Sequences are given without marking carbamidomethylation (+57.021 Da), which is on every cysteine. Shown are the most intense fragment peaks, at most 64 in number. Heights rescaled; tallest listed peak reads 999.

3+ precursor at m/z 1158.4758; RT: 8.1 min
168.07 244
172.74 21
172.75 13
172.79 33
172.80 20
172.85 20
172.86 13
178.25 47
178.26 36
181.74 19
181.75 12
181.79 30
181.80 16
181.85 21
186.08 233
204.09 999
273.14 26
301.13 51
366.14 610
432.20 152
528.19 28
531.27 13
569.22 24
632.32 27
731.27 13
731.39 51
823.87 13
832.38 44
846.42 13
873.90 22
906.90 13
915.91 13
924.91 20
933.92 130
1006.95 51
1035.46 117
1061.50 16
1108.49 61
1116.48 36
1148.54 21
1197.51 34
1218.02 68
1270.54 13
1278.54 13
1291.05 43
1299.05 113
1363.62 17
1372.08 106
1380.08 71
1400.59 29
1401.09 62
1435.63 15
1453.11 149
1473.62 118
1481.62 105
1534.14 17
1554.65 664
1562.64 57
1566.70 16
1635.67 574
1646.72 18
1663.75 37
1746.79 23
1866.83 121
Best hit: HYTN[Glycan:HexNAc5Hex4Fuc1]SSQDVTVPCR (90%)
Monoisotopic mass: 3472.4081 Da | Bond coverage: 8 of 13 | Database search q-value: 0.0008 | Measured neutral mass: 3472.406 Da
Annotated peaks:
- y3, 432.20
- y4, 531.27
- y5, 632.32
- y6, 731.39
- y7, 846.42
- y9, 1061.50
- y10, 1148.54
- y12, 1363.62
- b2, 301.13
- a2, 273.14
- HexNAc-2H2O, 168.07
- HexNAc-H2O, 186.08
- HexNAc, 204.09
- HexHexNAc, 366.14
- Hex2HexNAc, 528.19
- Y0^2+, 832.38
- Y1^2+, 933.92
- Y1+Fuc^2+, 1006.95
- Y2^2+, 1035.46
- Y2+Fuc^2+, 1108.49
- Y3^2+, 1116.48
- Y4^2+, 1197.51
- Y5^2+, 1278.54
- Y0, 1663.75
- Y1, 1866.83

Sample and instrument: Sample origin: Homo sapiens. Protein cleavage by trypsin. Fragmentation by HCD; spectra measured on Orbitrap Fusion Lumos.